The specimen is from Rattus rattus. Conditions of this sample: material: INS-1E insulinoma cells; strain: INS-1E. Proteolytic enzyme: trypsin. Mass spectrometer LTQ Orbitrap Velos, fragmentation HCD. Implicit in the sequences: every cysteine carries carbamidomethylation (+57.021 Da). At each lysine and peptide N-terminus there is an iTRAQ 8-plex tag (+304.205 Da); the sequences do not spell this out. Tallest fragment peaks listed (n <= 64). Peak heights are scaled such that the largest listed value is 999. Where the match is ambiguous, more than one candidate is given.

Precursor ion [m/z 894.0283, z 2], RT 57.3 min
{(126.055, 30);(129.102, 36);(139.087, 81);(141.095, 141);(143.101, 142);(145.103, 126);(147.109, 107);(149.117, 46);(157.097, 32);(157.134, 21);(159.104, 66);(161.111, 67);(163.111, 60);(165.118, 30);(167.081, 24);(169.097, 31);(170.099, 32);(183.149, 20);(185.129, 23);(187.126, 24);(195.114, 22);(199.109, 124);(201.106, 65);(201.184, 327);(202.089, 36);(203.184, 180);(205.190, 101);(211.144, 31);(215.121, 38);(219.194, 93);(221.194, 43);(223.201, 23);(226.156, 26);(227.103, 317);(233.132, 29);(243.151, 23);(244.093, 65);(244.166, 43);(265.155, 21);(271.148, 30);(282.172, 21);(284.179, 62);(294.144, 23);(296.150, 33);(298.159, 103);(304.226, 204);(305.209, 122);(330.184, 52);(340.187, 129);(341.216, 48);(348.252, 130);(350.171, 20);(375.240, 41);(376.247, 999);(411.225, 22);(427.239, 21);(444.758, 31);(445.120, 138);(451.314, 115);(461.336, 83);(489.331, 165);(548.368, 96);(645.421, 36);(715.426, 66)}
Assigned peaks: 451.31 = y1, 548.37 = y2, 645.42 = y3, 444.76 = y6(2+), 376.25 = b1, 489.33 = b2, 715.43 = b4, 348.25 = a1, 461.34 = a2, 244.09 = internal-AGD, 340.19 = internal-LPE, 411.23 = internal-PELA, 305.21 = intact tag
Candidates:
#1 ALPELAGDAPPK (0.99)
Intensity explained: 37% | Bonds covered: 7 of 11 | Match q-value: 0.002 | Measured neutral mass: 1786.042 Da | Order not shown by the fragments: P3-E4, L5-A6, G7-A9